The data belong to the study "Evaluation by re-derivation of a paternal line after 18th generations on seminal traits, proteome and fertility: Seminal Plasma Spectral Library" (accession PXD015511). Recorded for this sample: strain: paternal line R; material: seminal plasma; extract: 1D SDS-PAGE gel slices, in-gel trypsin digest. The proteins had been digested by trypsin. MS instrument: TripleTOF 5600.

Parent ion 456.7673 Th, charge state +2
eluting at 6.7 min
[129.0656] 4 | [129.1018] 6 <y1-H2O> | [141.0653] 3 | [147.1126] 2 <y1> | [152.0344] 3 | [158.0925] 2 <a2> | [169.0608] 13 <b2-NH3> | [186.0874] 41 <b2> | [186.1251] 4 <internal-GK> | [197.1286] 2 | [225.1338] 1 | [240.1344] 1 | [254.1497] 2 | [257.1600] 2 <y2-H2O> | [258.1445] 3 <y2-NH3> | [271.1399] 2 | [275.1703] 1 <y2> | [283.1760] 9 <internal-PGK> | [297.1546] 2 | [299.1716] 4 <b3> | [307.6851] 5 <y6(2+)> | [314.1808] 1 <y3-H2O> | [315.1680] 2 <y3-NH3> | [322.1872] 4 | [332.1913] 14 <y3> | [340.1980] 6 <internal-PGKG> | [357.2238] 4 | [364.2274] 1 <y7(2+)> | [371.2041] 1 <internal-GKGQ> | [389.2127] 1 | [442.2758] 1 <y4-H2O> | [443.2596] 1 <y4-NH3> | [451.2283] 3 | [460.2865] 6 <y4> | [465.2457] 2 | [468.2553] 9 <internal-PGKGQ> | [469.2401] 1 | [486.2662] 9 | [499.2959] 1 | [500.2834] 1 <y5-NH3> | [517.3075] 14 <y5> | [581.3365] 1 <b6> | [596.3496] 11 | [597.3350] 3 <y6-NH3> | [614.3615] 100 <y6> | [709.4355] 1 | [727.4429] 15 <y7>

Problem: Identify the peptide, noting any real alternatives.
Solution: GQIPGKGQK (99%)

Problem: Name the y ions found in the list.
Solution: y1, y2, y3, y4, y5, y6 and y7.